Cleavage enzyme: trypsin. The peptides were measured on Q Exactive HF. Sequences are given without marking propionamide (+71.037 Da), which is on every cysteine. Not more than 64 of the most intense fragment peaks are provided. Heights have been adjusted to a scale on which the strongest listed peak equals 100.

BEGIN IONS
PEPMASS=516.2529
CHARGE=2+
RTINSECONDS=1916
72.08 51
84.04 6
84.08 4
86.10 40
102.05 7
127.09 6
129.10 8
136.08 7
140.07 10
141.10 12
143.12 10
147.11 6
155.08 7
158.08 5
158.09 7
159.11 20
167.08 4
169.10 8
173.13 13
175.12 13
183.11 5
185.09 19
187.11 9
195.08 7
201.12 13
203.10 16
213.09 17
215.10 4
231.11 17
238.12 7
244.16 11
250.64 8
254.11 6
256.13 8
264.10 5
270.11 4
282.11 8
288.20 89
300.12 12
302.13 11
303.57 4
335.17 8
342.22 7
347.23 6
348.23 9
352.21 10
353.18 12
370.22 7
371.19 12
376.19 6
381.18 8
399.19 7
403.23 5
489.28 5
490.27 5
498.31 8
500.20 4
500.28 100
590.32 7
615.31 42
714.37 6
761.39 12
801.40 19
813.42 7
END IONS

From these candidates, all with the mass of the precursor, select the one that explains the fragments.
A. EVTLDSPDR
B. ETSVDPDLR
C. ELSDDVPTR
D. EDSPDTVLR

Which one? B, ETSVDPDLR.

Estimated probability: 0.99
Assigned peaks: 72.08 Imm-V, 84.04 Imm-E-H2O, 86.10 Imm-L/I, 102.05 a1+, 158.09 y1-NH3+, 159.11 SV-CO internal, 169.10 SV-H2O internal, 175.12 y1+, 187.11 SV internal, 203.10 a2+, 213.09 b2-H2O+, 215.10 VD internal, 250.64 y4++, 288.20 y2+, 300.12 b3-H2O+, 302.13 SVD internal, 399.19 b4-H2O+, 403.23 y3+, 500.28 y4+, 615.31 y5+, 714.37 y6+, 801.40 y7+